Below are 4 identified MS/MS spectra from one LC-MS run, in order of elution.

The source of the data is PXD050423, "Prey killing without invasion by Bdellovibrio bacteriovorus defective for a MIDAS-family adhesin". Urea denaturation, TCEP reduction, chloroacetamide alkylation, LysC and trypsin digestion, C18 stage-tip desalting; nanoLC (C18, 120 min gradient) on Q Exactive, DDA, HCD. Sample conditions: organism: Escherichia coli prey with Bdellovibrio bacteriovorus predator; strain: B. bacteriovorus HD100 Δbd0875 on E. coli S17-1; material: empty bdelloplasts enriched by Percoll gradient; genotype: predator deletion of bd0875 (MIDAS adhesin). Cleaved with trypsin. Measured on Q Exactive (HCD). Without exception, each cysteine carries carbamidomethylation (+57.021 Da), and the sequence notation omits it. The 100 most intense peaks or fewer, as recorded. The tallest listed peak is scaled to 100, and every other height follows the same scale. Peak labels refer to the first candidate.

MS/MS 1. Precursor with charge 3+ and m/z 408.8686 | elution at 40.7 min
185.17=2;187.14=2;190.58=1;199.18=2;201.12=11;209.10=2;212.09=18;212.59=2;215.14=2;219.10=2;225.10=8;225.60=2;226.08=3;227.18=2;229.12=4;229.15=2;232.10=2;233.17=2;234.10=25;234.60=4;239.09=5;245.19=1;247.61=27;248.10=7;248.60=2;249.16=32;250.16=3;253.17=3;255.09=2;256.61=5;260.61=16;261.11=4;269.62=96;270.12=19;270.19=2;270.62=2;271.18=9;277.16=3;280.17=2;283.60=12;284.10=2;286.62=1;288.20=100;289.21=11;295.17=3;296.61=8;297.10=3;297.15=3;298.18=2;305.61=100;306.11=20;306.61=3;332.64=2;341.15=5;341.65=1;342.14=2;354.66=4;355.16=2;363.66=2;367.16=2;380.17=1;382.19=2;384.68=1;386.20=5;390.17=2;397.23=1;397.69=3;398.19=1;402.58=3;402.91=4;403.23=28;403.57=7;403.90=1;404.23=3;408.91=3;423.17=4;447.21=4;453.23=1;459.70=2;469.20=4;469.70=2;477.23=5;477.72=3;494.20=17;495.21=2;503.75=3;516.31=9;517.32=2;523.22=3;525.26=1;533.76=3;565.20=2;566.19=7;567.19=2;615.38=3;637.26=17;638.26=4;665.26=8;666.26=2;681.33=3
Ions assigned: 288.20 = y2; 403.23 = y3; 516.31 = y4; 615.38 = y5; 384.68 = y6^2; 477.23 = y8^2; 533.76 = y9^2; 270.19 = y2-H2O; 271.18 = y2-NH3; 386.20 = y3-NH3; 525.26 = y9-NH3^2; 289.21 = y2 iso1; 404.23 = y3 iso1; 477.72 = y8^2 iso1; 517.32 = y4 iso1
Match: GTLGQDVIDIR with a calcium ion in place of two protons (+37.947 Da); the site is not settled
Confidence: 0.90
Alternative assignments: none found

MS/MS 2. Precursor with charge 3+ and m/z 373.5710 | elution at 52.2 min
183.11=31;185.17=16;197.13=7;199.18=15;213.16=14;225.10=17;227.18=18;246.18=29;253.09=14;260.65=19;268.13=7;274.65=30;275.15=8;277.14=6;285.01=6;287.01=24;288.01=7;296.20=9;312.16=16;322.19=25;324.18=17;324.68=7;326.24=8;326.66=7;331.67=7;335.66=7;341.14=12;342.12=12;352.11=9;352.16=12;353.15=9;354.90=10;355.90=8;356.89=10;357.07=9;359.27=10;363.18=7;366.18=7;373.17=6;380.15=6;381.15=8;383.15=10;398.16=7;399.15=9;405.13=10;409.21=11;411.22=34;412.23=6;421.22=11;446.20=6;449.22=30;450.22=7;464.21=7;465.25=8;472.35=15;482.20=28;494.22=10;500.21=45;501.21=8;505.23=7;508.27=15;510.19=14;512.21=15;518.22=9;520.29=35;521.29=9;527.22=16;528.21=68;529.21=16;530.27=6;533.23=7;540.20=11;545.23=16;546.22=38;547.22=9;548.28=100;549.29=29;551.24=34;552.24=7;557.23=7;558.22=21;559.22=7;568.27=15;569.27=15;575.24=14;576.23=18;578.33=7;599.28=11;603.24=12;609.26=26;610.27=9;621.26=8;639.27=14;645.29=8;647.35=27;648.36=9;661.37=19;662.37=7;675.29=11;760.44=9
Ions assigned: 246.18 = y2; 359.27 = y3; 472.35 = y4; 183.11 = b2; 296.20 = b3; 411.22 = b4; 548.28 = b5; 274.65 = b5^2; 647.35 = b6; 324.18 = b6^2; 760.44 = b7; 530.27 = b5-H2O; 520.29 = a5; 326.24 = int VLL; 352.16 = int DHV; 366.18 = int LDH; 275.15 = b5^2 iso1; 324.68 = b6^2 iso1; 412.23 = b4 iso1; 521.29 = a5 iso1; 549.29 = b5 iso1; 648.36 = b6 iso1
Match: (+26)-VGLDHVLLVK
Confidence: 0.90
Alternative assignments: none found
Calculated monoisotopic mass: 1117.6859 Da
Residues the ladder does not order: V1-G2, V9-K10

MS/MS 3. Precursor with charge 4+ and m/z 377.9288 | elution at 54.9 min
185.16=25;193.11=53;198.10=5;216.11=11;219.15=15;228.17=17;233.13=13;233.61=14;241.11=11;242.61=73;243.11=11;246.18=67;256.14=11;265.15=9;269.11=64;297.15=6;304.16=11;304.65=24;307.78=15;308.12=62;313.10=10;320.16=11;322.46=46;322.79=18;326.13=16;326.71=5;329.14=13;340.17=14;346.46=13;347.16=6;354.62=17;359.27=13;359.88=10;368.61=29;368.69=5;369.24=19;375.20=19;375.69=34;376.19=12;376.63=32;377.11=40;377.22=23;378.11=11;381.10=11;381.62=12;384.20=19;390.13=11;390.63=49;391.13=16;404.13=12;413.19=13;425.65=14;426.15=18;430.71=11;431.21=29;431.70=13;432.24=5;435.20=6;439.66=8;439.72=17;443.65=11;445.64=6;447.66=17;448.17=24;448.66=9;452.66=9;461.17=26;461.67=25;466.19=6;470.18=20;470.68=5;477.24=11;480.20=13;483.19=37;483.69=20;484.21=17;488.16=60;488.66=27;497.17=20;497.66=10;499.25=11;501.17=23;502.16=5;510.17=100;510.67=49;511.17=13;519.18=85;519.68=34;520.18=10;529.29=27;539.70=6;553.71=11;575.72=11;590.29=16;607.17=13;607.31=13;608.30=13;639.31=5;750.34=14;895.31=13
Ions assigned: 246.18 = y2; 359.27 = y3; 499.25 = y9^2; 269.11 = b2; 326.13 = b3; 390.63 = b6^2; 426.15 = b7^2; 519.18 = b9^2; 575.72 = b10^2; 228.17 = y2-H2O; 439.72 = y8-H2O^2; 308.12 = b3-H2O; 381.62 = b6-H2O^2; 452.66 = b8-H2O^2; 510.17 = b9-H2O^2; 241.11 = a2; 391.13 = b6^2 iso1; 510.67 = b9-H2O^2 iso1; 511.17 = b9-H2O^2 iso2; 519.68 = b9^2 iso1; 520.18 = b9^2 iso2
Match: HMGWTEAADLIVK and a calcium ion in place of two protons (+37.947 Da), position not fixed by the fragments
Confidence: 0.90
Alternative assignments: none found

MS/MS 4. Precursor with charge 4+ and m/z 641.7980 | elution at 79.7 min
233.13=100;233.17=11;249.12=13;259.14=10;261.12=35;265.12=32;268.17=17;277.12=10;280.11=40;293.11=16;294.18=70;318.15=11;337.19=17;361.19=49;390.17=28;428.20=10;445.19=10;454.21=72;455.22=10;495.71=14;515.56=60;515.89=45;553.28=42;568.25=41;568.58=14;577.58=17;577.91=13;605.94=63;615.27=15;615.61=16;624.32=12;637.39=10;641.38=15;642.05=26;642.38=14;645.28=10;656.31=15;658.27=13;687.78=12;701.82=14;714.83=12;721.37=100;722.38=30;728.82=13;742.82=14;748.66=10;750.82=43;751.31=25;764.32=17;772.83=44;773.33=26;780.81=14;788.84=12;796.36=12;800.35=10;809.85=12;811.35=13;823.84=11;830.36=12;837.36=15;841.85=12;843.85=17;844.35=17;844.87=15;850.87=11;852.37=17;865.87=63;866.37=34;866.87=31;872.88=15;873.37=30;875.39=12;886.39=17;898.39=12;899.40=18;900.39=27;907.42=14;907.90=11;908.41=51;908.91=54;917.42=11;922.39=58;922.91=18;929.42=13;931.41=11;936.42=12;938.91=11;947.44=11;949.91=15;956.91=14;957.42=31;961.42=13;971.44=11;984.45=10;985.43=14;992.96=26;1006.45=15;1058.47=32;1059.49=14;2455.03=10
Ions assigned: 294.18 = y2; 454.21 = y3; 553.28 = y4; 624.32 = y5; 721.37 = y6; 361.19 = y6^2; 1058.47 = y9; 872.88 = y15^2; 929.42 = y16^2; 268.17 = b3; 837.36 = b14^2; 865.87 = b15^2; 1006.45 = b18^2; 318.15 = int GPY; 390.17 = int PYE; 428.20 = int PAVC; 455.22 = y3 iso1; 722.38 = y6 iso1; 866.37 = b15^2 iso1; 866.87 = b15^2 iso2; 873.37 = y15^2 iso1; 1059.49 = y9 iso1
Match: LGPYEFICTGRPDEGIPAVCFK and a calcium ion in place of two protons (+37.947 Da), position not fixed by the fragments
Confidence: 0.90
Alternative assignments: none found